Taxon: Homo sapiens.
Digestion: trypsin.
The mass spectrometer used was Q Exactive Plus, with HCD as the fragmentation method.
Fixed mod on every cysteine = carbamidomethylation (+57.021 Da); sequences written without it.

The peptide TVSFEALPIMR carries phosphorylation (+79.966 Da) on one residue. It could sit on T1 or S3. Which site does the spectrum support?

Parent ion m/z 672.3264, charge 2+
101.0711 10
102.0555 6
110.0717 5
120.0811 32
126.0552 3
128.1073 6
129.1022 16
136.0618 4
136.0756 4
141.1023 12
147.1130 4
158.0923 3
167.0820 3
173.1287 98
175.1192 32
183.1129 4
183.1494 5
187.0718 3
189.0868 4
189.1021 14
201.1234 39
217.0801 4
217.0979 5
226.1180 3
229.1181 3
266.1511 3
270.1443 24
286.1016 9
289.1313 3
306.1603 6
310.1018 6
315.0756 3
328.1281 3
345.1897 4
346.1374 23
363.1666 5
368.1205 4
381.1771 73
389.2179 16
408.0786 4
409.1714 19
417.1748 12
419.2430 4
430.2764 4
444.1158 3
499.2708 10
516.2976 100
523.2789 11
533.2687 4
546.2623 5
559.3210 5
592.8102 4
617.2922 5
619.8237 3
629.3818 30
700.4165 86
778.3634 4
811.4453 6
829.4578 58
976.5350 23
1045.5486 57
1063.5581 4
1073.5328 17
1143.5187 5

The modification is assigned to S3: TVS(+79.97)FEALPIMR. b2 at 201.1234 and y9 at 1143.5187 can be matched with the modification on S3, but not with it on T1.

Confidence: almost certain, 99%
Ion assignments: 102.06 is immonium E, 120.08 is immonium F, 158.09 is y1-NH3, 173.13 is a2, 175.12 is y1, 183.11 is b2-H2O, 201.12 is b2, 270.14 is b3-H3PO4, 289.13 is y2-NH3, 306.16 is y2, 315.08 is internal-S(+79.97)F, 368.12 is b3, 419.24 is y3, 444.12 is internal-S(+79.97)FE, 499.27 is y4-NH3, 516.30 is y4, 523.28 is y9-H3PO4++, 546.26 is b5-H3PO4, 617.29 is b6-H3PO4, 629.38 is y5, 700.42 is y6, 811.45 is y7-H2O, 829.46 is y7, 976.54 is y8, 1045.55 is y9-H3PO4, 1143.52 is y9